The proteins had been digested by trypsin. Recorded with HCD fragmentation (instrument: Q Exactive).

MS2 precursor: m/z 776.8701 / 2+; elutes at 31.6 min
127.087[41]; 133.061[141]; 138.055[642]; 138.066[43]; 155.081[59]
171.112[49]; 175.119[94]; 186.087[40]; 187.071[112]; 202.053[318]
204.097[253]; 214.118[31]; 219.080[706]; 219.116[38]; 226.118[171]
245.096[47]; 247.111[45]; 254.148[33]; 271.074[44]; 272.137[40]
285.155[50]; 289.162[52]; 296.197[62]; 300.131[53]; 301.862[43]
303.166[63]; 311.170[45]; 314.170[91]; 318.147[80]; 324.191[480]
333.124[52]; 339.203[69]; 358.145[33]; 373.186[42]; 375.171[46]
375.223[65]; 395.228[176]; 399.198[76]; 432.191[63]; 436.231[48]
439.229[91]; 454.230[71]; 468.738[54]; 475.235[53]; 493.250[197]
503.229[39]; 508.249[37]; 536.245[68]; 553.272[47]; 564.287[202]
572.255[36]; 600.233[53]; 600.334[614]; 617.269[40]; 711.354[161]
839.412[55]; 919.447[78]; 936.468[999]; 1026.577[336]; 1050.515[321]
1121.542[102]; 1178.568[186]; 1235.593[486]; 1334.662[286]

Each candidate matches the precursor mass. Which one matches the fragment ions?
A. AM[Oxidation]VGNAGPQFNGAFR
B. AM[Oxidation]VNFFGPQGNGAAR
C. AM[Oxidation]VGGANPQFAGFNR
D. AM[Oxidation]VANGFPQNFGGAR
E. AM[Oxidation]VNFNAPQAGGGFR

Answer: C
For the b and y ions, the match counts are 13 for A, 7 for B, 20 for C, 7 for D and 10 for E.

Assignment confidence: confident
Fragment assignments: 155.081 (b2-CH4SO); 175.119 (y1); 186.087 (internal-AN); 214.118 (internal-VGG); 219.080 (b2); 219.116 (internal-M[Oxidation]V-CO); 226.118 (internal-PQ); 247.111 (internal-M[Oxidation]V); 254.148 (b3-CH4SO); 272.137 (y2-NH3); 285.155 (internal-VGGA); 289.162 (y2); 300.131 (internal-GGAN); 311.170 (b4-CH4SO); 318.147 (b3); 373.186 (internal-PQF); 375.171 (b4); 432.191 (b5); 436.231 (y3); 439.229 (b6-CH4SO); 468.738 (y8 2+); 475.235 (a6); 493.250 (y4); 503.229 (b6); 553.272 (b7-CH4SO); 564.287 (y5); 617.269 (b7); 711.354 (y6); 839.412 (y7); 919.447 (y8-NH3); 936.468 (y8); 1050.515 (y9); 1121.542 (y10); 1178.568 (y11); 1235.593 (y12); 1334.662 (y13)